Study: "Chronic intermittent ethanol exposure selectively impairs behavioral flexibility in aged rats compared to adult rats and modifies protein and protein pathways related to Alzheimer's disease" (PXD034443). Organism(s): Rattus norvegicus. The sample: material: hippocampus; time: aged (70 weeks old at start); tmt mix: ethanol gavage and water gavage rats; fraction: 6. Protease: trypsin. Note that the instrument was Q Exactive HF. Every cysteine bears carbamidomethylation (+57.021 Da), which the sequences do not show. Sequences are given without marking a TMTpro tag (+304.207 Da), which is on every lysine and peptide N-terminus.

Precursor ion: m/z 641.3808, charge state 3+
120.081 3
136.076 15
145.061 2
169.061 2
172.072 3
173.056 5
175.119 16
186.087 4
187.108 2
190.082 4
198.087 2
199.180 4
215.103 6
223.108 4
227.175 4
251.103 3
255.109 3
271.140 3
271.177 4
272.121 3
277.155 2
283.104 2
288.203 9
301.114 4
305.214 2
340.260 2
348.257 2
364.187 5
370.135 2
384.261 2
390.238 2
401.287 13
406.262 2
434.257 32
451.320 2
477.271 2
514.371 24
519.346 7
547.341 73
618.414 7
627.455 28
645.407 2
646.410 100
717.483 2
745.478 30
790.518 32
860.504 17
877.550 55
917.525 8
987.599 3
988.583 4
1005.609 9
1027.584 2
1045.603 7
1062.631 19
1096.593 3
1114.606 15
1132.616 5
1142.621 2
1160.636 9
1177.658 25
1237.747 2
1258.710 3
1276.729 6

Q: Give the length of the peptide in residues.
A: 14 amino acid residues.

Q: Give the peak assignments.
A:
ion	m/z
imm Y	136.08
int(DG-CO)	145.06
int(DG)	173.06
y1	175.12
int(GQ)	186.09
int(VD-CO)	187.11
int(LL-CO)	199.18
int(VD)	215.10
int(SY-CO)	223.11
int(LL)	227.18
int(SY)	251.10
y2-NH3	271.18
int(YL)	277.16
y2	288.20
int(DGQ)	301.11
cleaved tag	305.21
int(LLL)	340.26
int(SYL)	364.19
y3-NH3	384.26
int(YLL)	390.24
y3	401.29
a1	406.26
b1	434.26
int(SYLL)	477.27
y4	514.37
a2	519.35
b2	547.34
a3	618.41
y5	627.46
b3	646.41
a4	717.48
b4	745.48
y6	790.52
b5	860.50
y7	877.55
b6	917.53
y8-H2O	987.60
y8-NH3	988.58
y8	1005.61
y9	1062.63
b8-H2O	1114.61
b8	1132.62
y10-NH3	1160.64
y10	1177.66
y11-H2O	1258.71
y11	1276.73

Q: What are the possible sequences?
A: EIVVDGQSYLLLIR (99%)

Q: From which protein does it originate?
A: ArfGAP with GTPase domain, ankyrin repeat and PH domain 1 (Agap1, A0A8I6AWZ3), residues 603 to 616; the same sequence is also encoded elsewhere (other genes: 1).

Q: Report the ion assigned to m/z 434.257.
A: m/z 434.257 represents b1, namely the first residue (E), charge 1+.